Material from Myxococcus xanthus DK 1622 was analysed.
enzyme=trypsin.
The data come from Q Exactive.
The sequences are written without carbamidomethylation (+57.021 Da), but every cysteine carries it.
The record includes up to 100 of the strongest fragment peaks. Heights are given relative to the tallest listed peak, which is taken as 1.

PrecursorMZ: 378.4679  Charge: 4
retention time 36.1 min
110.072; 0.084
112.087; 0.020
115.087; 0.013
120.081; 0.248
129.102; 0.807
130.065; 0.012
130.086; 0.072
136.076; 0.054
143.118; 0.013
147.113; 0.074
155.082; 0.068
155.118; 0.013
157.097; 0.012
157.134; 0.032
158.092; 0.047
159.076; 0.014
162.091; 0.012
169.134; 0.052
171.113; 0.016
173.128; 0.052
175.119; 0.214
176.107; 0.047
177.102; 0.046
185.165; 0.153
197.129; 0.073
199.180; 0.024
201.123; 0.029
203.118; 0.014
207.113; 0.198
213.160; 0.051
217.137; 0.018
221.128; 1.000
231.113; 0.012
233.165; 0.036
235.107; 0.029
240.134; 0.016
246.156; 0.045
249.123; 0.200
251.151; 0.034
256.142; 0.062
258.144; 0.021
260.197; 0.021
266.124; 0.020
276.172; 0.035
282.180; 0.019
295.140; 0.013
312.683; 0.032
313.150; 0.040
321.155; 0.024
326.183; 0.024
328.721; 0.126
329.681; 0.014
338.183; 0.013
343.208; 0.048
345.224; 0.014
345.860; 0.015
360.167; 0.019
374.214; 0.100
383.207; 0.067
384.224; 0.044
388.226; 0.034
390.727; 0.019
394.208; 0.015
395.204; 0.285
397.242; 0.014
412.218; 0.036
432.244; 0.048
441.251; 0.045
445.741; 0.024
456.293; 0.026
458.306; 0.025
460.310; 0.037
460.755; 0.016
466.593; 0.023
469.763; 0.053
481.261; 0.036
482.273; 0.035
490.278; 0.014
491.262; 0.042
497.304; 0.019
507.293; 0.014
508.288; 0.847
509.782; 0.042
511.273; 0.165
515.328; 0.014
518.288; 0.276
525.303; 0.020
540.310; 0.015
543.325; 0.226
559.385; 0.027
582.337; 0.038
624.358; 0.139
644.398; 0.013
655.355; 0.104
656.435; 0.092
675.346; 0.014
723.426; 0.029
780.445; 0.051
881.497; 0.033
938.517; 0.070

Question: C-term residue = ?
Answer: The residue is arginine (R).

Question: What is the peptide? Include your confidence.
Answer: ISFKPGTGVLHQAR, very high

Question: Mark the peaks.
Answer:
Imm-H: 110.072
Imm-R-NH3: 112.087
Imm-F: 120.081
y1-NH3+: 158.092
a2+: 173.128
y1+: 175.119
b2+: 201.123
int. TGV-H2O: 240.134
y2+: 246.156
y4++: 256.142
int. TGV: 258.144
y5++: 312.683
int. PGTG: 313.150
y10+++: 345.860
y3+: 374.214
int. KPGT: 384.224
y7++: 390.727
int. PGTGV: 412.218
y8-H2O++: 432.244
y8++: 441.251
y9-H2O++: 460.755
y13+++: 466.593
y9++: 469.763
y4+: 511.273
y10++: 518.288
int. PGTGVL: 525.303
y11++: 582.337
y5+: 624.358
y6+: 723.426
y7+: 780.445
y8+: 881.497
y9+: 938.517

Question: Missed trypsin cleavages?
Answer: It has none.